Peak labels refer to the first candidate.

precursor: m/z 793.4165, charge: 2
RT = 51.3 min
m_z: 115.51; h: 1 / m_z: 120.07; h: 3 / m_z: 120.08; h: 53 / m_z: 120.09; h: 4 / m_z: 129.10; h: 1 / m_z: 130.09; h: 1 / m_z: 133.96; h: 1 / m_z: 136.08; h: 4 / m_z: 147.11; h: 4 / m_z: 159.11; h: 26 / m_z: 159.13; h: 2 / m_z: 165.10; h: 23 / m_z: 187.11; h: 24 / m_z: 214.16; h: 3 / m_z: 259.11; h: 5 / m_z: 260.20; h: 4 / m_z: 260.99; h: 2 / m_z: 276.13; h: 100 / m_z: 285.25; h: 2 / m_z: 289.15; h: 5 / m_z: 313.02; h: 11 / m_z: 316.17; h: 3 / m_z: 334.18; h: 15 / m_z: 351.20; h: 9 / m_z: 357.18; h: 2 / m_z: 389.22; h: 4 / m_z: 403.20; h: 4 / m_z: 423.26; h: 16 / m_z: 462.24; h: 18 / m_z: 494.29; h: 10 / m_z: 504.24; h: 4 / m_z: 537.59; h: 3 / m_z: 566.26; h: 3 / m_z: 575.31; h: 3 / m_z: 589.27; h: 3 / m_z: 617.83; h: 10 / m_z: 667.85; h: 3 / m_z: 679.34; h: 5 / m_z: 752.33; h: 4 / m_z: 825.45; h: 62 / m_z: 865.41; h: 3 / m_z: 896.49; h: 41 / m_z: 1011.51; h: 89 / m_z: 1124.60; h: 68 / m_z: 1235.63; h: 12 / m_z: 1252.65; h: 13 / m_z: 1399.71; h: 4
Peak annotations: 120.08 (immonium F) | 129.10 (y1-H2O) | 130.09 (y1-NH3) | 136.08 (immonium Y) | 147.11 (y1) | 159.11 (a2) | 187.11 (b2) | 260.20 (y2) | 276.13 (int. FQ) | 316.17 (b3-H2O) | 334.18 (b3) | 389.22 (int. FQI) | 403.20 (int. APSF) | 423.26 (y3) | 462.24 (b4) | 494.29 (y4) | 504.24 (int. FQID) | 566.26 (int. PSFAY) | 617.83 (y11-H2O^2+) | 679.34 (int. PSFAYL) | 825.45 (y7) | 896.49 (y8) | 1011.51 (y9) | 1124.60 (y10) | 1235.63 (y11-NH3) | 1252.65 (y11) | 1399.71 (y12)
Candidate: SVFQIDAPSFAYLK, 99%
Modifications: none; Calculated mass: 1584.8188 Da; Precursor error: -0.2 ppm; Explained intensity: 87%; Cleavages seen: 10 of 13; Source protein: Protein sel-1 homolog 3 (SEL1L3, Q68CR1); Taxon: Homo sapiens; Observed mass: 1584.818 Da

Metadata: The sample was obtained from Homo sapiens. Acquired with HCD fragmentation.